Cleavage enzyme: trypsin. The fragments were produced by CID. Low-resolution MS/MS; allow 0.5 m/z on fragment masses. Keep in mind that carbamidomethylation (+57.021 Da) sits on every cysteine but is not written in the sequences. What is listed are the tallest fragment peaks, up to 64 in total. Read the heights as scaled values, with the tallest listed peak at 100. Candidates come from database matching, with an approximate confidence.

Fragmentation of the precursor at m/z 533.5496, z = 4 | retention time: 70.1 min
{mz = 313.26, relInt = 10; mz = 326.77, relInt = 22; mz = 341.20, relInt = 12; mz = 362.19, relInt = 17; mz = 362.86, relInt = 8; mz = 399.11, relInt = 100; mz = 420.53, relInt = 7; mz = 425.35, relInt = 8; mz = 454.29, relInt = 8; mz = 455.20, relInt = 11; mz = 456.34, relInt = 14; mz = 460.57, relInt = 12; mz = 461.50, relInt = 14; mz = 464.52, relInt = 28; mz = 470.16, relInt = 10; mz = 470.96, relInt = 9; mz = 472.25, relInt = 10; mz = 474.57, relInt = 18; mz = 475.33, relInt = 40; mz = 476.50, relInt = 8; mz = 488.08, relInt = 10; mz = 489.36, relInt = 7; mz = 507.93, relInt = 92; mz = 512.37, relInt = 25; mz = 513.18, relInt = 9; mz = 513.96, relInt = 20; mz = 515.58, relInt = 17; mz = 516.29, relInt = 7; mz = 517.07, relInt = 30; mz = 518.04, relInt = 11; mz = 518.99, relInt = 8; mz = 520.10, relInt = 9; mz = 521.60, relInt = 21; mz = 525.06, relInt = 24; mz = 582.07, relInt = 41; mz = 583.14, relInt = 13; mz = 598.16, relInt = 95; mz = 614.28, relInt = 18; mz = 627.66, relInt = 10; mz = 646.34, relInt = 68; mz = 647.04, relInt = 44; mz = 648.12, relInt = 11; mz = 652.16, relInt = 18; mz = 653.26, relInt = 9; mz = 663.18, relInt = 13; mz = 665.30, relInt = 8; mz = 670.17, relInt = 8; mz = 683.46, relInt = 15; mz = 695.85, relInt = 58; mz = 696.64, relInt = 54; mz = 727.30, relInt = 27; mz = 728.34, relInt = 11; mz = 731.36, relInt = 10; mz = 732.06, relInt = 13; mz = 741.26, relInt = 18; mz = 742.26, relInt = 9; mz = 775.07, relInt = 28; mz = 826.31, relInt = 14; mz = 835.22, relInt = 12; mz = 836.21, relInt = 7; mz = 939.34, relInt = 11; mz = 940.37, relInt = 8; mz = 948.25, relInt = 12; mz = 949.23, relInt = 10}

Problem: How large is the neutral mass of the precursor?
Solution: 2130.169 Da, calculated as (m/z − 1.00728) × 4.

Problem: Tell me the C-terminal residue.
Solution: Lysine, K.

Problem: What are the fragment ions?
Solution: 489.36 y4; 582.07 y10(2+); 646.34 y11(2+); 695.85 y12(2+); 775.07 y14(2+); 455.20 b4; 670.17 b6; 741.26 b7; 472.25 y4-17; 731.36 y13(2+) or b14-18(2+); 742.26 b7 M+1

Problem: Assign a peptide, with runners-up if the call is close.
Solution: HLGFQSAVEALRGLYSRVK
Conf.: 99%

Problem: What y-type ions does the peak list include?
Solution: y4, y10, y11, y12 and y14.

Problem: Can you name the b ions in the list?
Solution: b4, b6 and b7.

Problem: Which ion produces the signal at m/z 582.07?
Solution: Identity of m/z 582.07: y10(2+) - the last 10 residues (ALRGLYSRVK), charge 2+.